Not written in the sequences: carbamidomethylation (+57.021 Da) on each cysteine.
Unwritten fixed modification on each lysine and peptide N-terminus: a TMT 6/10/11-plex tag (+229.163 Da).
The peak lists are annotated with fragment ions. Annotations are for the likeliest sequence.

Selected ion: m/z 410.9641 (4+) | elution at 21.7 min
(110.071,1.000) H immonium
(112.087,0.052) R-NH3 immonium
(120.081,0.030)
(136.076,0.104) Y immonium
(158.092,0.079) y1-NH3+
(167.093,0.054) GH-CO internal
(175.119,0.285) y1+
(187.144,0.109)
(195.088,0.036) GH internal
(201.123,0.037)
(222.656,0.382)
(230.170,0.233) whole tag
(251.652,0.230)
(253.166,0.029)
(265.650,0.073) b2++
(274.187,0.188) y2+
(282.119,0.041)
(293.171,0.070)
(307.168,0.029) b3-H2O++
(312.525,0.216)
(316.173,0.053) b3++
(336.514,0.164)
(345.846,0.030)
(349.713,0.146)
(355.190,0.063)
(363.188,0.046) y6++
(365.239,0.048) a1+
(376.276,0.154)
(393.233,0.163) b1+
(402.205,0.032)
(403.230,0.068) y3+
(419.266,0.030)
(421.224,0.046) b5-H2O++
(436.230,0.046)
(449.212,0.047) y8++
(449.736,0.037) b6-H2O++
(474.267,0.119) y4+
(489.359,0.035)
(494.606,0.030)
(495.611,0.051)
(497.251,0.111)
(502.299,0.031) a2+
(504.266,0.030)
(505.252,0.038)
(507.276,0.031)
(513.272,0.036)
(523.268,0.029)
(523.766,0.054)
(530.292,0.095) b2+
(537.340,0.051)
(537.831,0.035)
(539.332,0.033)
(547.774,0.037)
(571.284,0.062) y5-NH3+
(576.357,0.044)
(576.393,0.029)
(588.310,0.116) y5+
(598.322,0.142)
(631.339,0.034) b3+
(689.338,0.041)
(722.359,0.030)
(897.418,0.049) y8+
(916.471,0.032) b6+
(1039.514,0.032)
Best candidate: YHTIN(deam)GHNAEVR (0.98)
Mods: deamidation on N5 | Chemical formula: C68[13C]4H110N21[15N]O22 | Mass error: +0.2 ppm | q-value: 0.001 | Species: Mus musculus | Residues whose order the peaks leave open: N5-G6

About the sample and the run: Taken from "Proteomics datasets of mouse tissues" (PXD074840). The sample under study is from Mus musculus. Recorded for this sample: strain: C57BL/6N; sex: male and female mixed in TMT set. Enzyme used for proteolysis: trypsin. Instrument: Orbitrap Exploris 240 (fragmentation by HCD).